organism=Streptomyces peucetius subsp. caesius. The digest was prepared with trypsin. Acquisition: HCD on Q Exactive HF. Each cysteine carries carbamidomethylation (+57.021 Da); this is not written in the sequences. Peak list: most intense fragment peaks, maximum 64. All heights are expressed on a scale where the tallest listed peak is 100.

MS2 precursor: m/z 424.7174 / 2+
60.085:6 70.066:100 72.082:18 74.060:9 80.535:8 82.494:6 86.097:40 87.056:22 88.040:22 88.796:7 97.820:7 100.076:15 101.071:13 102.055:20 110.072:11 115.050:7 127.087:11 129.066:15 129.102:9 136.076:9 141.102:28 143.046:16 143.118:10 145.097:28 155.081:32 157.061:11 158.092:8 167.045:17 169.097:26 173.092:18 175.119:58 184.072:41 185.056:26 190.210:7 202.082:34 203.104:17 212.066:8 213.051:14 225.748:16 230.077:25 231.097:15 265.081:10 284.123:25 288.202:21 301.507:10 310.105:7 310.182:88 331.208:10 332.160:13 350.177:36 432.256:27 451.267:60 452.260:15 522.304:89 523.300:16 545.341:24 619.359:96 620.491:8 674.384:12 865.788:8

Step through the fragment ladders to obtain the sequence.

The uncharged mass of the precursor at m/z 424.7174 (2+) is 847.420 Da.

y ladder, read from the C-terminal end, beginning with water plus a proton (19.018):
y1 175.119: +156.101 = R
y2 288.202: +113.083 = L/I
y3 451.267: +163.065 = Y
y4 522.304: +71.037 = A
y5 619.359: +97.055 = P
Final y -> MH+: 229.07 = maybe D + N; order not shown

From these steps alone: [229.07]PAYLR. L stands for leucine or isoleucine, which have the same mass.

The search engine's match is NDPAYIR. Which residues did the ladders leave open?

The gap of 229.07 is ND, calculated 229.070.
The peptide's calculated mass is 847.419 Da.

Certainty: confident
Fragment ions: imm. P at 70.07; imm. L/I at 86.10; a(1) at 87.06; imm. D at 88.04; imm. Y at 136.08; internal PA-28 at 141.10; y(1)-17 at 158.09; internal PA at 169.10; y(1) at 175.12; a(2) at 202.08; b(2)-18 at 212.07; b(2)-17 at 213.05; b(2) at 230.08; internal DPA at 284.12; y(2) at 288.20; b(3)-17 at 310.11; y(5)(2+) at 310.18; internal PAY at 332.16; y(3) at 451.27; y(4) at 522.30; y(5) at 619.36